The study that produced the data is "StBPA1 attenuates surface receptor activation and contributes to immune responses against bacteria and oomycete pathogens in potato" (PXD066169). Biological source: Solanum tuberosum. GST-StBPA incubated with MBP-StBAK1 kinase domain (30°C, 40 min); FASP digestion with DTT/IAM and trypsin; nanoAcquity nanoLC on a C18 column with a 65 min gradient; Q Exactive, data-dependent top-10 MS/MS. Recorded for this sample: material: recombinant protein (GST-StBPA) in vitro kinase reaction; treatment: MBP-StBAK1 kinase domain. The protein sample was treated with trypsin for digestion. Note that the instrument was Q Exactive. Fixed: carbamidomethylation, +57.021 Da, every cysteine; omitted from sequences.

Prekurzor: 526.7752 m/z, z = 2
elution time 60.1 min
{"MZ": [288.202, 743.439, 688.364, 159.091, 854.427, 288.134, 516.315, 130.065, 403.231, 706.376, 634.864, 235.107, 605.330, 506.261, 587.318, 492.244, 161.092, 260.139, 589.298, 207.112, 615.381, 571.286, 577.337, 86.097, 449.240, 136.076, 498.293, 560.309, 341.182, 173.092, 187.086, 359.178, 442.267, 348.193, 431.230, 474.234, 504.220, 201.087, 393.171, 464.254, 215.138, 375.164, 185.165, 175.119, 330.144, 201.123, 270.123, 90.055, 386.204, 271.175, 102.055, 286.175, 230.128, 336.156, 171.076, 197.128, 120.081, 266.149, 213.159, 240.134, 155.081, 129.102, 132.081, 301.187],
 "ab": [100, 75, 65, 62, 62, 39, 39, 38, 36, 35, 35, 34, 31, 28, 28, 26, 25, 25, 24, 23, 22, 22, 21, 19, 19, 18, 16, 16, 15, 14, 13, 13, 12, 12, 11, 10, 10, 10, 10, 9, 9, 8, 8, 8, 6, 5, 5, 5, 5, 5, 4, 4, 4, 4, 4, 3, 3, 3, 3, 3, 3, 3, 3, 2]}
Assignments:
86.097 imm L/I
90.055 y1
136.076 imm Y
159.091 imm W
161.092 y2
207.112 a2
235.107 b2
286.175 ALT internal
348.193 b3
431.230 b4-H2O
449.240 b4
506.261 b5
577.337 a6
587.318 b6-H2O
605.330 b6
688.364 b7-H2O
706.376 b7
ID: YALTGVTWAA - confident
Mods: none
Elemental formula: C50H73N11O14
Calculated mass: 1051.5338 Da
Precursor error: +1.9 ppm
Matched intensity: 36%
Observed mass: 1051.536 Da
Peptide ends: one end was not made by the enzyme
Residues whose order the peaks leave open: Y1-A2